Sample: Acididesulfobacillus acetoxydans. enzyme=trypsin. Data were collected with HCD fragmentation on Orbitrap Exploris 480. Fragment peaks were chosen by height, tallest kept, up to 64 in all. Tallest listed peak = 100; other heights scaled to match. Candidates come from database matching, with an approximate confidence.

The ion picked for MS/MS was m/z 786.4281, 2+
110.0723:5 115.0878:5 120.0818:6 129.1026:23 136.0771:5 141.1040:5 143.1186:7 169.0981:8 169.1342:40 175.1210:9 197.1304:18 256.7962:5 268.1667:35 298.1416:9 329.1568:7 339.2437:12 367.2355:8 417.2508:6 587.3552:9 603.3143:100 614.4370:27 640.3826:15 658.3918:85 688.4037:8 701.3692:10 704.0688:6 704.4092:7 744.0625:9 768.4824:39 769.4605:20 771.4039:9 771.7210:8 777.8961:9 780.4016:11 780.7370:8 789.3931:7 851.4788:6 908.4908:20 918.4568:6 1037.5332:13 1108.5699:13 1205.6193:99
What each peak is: y1-18 at 129.1026 | imm Y at 136.0771 | PA-28 internal at 141.1040 | a2 at 143.1186 | PA internal at 169.0981 | PV-28 internal at 169.1342 | PV internal at 197.1304 | b3 at 268.1667 | PAE internal at 298.1416 | a4 at 339.2437 | b4 at 367.2355 | y5 at 417.2508 | y7 at 587.3552 | y13(2+) at 603.3143 | y8 at 688.4037 | y15(2+) at 701.3692 | y9 at 851.4788 | y10 at 908.4908 | y11 at 1037.5332 | y12 at 1108.5699 | y13 at 1205.6193
Call: GLPVPAEGYTGIAAAGK
Est. probability: 99%
Modifications: none | Mass error: +3.9 ppm | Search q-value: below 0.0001 | Source protein: Flagellar hook-length control protein signature (DEACI_0247, A0A8S0Y4H3) | Residues the ladder does not order: G1-L2, G11-I12, A13-K17